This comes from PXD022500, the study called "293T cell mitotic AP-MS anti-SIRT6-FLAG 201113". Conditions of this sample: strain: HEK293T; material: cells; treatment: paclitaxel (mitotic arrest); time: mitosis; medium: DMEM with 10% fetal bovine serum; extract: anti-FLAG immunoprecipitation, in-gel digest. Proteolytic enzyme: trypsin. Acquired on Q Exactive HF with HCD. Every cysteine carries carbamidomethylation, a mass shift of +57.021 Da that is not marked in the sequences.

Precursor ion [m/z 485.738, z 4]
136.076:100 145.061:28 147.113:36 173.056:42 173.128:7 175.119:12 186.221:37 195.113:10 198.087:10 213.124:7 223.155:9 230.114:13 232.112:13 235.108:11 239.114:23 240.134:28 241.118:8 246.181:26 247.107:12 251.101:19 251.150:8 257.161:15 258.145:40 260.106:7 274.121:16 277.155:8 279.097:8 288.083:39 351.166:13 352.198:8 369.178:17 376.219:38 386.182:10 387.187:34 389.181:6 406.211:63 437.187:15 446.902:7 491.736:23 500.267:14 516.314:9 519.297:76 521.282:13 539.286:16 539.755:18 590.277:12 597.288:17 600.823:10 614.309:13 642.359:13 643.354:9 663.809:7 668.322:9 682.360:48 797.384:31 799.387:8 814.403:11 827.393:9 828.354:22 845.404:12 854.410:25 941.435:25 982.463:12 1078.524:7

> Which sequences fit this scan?
#1 KEELNFTHICEYTQK (confident)

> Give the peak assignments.
136.076  imm. Y
258.145  b2
376.219  y3
147.113  y1
387.187  b3
240.134  b2-H2O
941.435  y7
491.736  b8-NH3^2+
239.114  int TH
828.354  y6
539.755  y8^2+
369.178  b3-H2O
597.288  b5-NH3
274.121  int IC
539.286  y4
257.161  y2-H2O
500.267  b4
230.114  int TQ
614.309  b5
590.277  y9^2+
982.463  b8-NH3
845.404  b7-NH3
386.182  int FTH
668.322  y5
223.155  int HI-CO
251.150  int HI
241.118  b2-NH3
352.198  int THI
663.809  y10^2+

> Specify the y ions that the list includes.
y1, y3, y4, y5, y6, y7, y8, y9 and y10.

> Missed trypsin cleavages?
After K1; 1 in total.

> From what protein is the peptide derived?
U3 small nucleolar RNA-associated protein 25 homolog (UTP25, Q68CQ4), residues 633 to 647.

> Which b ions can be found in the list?
b2, b3, b4 and b5.